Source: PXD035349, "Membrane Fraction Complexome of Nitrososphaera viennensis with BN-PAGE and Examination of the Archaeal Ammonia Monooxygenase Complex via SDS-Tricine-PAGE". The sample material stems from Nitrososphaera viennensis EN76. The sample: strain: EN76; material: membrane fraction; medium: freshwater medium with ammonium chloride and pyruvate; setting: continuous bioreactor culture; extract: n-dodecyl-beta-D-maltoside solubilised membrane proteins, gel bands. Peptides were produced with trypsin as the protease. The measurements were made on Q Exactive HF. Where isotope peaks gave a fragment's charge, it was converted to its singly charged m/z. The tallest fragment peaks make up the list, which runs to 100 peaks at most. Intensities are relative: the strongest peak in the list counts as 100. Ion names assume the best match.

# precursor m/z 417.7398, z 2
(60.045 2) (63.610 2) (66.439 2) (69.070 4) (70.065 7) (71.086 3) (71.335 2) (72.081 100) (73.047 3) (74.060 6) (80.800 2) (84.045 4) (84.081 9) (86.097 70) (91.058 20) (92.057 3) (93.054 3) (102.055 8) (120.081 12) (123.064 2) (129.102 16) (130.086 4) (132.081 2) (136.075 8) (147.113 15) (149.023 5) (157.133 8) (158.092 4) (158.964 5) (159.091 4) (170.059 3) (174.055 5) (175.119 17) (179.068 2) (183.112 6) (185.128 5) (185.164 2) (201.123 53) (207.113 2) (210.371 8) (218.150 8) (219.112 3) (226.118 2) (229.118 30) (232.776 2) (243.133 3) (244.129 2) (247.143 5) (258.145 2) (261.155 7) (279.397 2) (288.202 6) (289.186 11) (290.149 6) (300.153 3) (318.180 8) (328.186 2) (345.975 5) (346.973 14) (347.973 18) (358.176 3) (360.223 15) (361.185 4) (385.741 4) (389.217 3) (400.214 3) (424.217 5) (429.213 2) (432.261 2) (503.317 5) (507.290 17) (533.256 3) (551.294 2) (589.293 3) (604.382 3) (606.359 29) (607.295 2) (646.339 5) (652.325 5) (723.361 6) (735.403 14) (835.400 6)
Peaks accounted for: y(1) = 147.113, y(2) = 218.150, y(3) = 289.186, y(4) = 360.223, y(5) = 507.290, y(6) = 606.359, y(7) = 735.403, b(2) = 229.118, b(3) = 328.186, y(1)-H2O = 129.102, y(1)-NH3 = 130.086, a(2) = 201.123, internal FA = 219.112, internal VF = 247.143, internal FAA = 290.149, internal VFA = 318.180, internal FAAA = 361.185, internal VFAA = 389.217, Imm-V = 72.081, Imm-E-H2O = 84.045, Imm-K-NH3 = 84.081, Imm-E = 102.055, Imm-F = 120.081
Plausible peptides:
- VEVFAAAK, 99%
Elemental formula: C39H63N9O11
Error: +0.4 ppm
Intensity explained: 53%
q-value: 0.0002
Protein match: Glutamyl-tRNA reductase (hemA, A0A060HKZ1)
Taxon: Nitrososphaera viennensis